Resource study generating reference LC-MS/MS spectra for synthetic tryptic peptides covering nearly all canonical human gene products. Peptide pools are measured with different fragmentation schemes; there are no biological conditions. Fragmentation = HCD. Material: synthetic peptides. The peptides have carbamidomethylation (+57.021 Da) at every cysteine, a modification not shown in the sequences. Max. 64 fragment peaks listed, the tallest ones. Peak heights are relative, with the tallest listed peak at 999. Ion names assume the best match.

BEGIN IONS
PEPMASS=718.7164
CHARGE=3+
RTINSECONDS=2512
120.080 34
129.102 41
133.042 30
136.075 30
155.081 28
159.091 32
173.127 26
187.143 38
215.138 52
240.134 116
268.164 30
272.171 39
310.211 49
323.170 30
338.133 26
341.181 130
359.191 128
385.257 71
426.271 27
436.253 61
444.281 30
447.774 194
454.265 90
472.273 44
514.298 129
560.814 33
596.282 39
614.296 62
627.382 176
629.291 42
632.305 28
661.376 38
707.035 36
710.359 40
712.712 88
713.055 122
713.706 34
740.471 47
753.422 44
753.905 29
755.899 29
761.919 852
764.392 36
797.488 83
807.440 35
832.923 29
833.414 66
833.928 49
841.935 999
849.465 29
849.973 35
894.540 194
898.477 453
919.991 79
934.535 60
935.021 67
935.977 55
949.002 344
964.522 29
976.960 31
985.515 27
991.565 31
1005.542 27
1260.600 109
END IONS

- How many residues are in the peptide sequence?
  Number of residues: 20.

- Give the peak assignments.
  {"immonium C(cam)": 133.04, "int. PG": 155.08, "int. LT-CO": 187.14, "int. LT": 215.14, "b3-H2O": 240.13, "int. PGL": 268.16, "y2": 272.17, "b4-H2O": 341.18, "b4": 359.19, "y3": 385.26, "a5": 444.28, "y8(2+)": 447.77, "b5-H2O": 454.27, "b5": 472.27, "y4": 514.30, "b6-H2O": 614.30, "y5": 627.38, "b6": 632.31, "precursor-H2O(3+)": 712.71, "y6": 740.47, "y14(2+)": 761.92, "y7": 797.49, "y15-H2O(2+)": 832.92, "y15-NH3(2+)": 833.41, "y15(2+)": 841.94, "y8": 894.54, "y16(2+)": 898.48, "y17(2+)": 949.00, "y9-NH3": 991.57, "y18(2+)": 1005.54, "b12": 1260.60}

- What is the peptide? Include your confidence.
  GSLTLCPSRSSNPGLLELPR [very strong, 99%]